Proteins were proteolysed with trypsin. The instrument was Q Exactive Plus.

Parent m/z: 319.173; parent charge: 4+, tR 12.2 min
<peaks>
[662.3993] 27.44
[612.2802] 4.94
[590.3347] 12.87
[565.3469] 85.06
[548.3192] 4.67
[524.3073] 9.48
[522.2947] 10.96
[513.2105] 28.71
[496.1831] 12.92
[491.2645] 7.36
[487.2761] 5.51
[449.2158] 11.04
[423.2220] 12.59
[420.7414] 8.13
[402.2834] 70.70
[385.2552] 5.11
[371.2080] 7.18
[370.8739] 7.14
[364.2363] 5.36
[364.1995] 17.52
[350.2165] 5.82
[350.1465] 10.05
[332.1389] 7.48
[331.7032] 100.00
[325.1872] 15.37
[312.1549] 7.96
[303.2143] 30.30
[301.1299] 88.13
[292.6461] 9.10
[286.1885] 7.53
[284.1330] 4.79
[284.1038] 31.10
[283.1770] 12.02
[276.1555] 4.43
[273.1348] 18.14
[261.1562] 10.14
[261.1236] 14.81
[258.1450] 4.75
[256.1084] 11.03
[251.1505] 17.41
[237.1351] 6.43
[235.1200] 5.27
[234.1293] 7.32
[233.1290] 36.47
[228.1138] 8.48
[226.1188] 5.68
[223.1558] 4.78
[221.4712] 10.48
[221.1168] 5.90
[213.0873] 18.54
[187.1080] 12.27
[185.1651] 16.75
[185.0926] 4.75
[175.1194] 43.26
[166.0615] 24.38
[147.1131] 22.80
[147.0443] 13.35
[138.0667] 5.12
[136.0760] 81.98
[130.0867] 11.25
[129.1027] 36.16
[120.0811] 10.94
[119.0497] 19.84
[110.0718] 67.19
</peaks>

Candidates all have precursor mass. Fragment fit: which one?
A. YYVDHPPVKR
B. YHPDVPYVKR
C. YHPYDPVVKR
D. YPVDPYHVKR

Answer: B

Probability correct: 99%
What each peak is:
imm H 110.0718
imm Y 136.0760
y1 175.1194
internal PD-CO 185.0926
internal PD 213.0873
y5+++ 221.4712
internal PY-CO 233.1290
internal HP 235.1200
internal PY 261.1236
a2 273.1348
y4++ 283.1770
y2-NH3 286.1885
b2 301.1299
y2 303.2143
internal PDV 312.1549
y8+++ 325.1872
y5++ 331.7032
internal HPD 350.1465
y9+++ 370.8739
y9+++ isotope 371.2080
y3-NH3 385.2552
y3 402.2834
internal HPDV 449.2158
y8++ 487.2761
b4 513.2105
y4-NH3 548.3192
y4 565.3469
b5 612.2802
y5 662.3993